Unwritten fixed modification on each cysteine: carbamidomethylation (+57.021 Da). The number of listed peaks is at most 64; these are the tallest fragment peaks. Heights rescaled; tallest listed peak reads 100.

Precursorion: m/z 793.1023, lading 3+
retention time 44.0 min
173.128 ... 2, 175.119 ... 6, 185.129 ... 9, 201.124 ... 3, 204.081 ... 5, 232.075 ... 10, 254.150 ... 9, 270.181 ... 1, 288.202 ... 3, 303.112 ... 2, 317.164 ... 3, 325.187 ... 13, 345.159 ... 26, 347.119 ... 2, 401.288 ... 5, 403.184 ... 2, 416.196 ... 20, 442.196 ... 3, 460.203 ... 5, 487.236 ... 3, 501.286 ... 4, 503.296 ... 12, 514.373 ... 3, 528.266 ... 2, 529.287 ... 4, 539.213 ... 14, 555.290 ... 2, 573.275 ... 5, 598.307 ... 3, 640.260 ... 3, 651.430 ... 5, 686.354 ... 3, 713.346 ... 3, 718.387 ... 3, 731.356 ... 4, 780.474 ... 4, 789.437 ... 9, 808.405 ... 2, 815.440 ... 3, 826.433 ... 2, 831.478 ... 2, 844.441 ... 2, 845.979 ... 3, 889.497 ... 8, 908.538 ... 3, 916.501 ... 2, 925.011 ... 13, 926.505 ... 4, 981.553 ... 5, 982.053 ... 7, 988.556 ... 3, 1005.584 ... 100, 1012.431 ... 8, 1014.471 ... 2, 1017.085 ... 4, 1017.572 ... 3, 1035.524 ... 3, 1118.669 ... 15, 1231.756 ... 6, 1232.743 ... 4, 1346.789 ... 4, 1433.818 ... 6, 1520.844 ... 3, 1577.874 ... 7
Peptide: ALCAIASLGSSDLLPQEHILLR
Confidence in the match: very high
Elemental formula: C104H177N29O32S
Explained intensity: 75%
Species: Homo sapiens
Neutral mass: 2376.285 Da
Peak labels: 175.119 -> y1 | 288.202 -> y2 | 401.288 -> y3 | 514.373 -> y4 | 651.430 -> y5 | 780.474 -> y6 | 908.538 -> y7 | 1005.584 -> y8 | 503.296 -> y8^2 | 1118.669 -> y9 | 1231.756 -> y10 | 1346.789 -> y11 | 1433.818 -> y12 | 1520.844 -> y13 | 1577.874 -> y14 | 789.437 -> y14^2 | 845.979 -> y15^2 | 889.497 -> y16^2 | 925.011 -> y17^2 | 981.553 -> y18^2 | 1017.085 -> y19^2 | 185.129 -> b2 | 345.159 -> b3 | 416.196 -> b4 | 529.287 -> b5 | 988.556 -> y8-17 | 916.501 -> y17-17^2 | 317.164 -> a3 | 501.286 -> a5 | 173.128 -> internal SL-28 | 201.124 -> internal SL | 204.081 -> internal CA-28 | 232.075 -> internal CA | 347.119 -> internal GSSD | 403.184 -> internal SSDL | 718.387 -> internal PQEHIL | 982.053 -> y18^2 iso1

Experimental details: Organism of origin: Homo sapiens. Experimental condition: run type: fraction series; strain: Hep3B; material: cells; health: hepatocellular carcinoma; method: Q Exactive, data-dependent LC-MS/MS; fraction: fraction 16. Precursors were fragmented using HCD.